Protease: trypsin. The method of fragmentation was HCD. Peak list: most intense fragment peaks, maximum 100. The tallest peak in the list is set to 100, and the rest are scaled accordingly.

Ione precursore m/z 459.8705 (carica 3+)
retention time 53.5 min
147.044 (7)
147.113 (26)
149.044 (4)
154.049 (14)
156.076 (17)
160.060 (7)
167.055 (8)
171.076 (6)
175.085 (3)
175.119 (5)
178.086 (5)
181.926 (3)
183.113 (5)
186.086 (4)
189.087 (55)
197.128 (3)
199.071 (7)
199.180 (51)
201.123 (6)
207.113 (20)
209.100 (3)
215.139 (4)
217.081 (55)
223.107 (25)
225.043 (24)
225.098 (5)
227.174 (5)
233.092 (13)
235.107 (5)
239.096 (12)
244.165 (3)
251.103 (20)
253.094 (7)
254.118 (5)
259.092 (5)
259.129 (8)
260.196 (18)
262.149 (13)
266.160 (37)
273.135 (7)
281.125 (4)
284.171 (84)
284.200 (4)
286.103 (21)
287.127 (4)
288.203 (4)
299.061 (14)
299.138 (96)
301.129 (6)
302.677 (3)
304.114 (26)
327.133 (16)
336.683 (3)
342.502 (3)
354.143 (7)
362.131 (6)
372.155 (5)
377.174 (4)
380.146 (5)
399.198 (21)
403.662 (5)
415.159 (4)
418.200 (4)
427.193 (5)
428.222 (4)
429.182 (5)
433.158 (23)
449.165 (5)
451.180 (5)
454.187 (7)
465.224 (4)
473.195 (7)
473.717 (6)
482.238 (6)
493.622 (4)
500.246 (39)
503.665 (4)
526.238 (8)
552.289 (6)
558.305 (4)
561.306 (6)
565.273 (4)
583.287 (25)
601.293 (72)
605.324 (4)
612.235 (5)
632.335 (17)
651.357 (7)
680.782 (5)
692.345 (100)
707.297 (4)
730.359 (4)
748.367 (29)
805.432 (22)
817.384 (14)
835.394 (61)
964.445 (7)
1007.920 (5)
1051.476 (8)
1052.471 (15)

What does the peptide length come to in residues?
The peptide is 11 residues long.

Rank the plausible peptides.
YYSESFTTDHK, 99%

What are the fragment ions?
147.11 (y1), 284.17 (y2), 399.20 (y3), 500.25 (y4), 601.29 (y5), 748.37 (y6), 835.39 (y7), 418.20 (y7^2), 964.45 (y8), 1051.48 (y9), 526.24 (y9^2), 327.13 (b2), 266.16 (y2-H2O), 482.24 (y4-H2O), 583.29 (y5-H2O), 817.38 (y7-H2O), 473.72 (y8-H2O^2), 612.24 (b5-H2O), 299.14 (a2), 286.10 (int. SES-H2O), 304.11 (int. SES), 354.14 (int. TDH), 380.15 (int. YSE), 451.18 (int. SESF)

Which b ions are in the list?
b2.

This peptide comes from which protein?
Uncharacterized protein (B9G79_08075, A0A1Z3N7Y7, Bdellovibrio bacteriovorus), residues 209 to 219.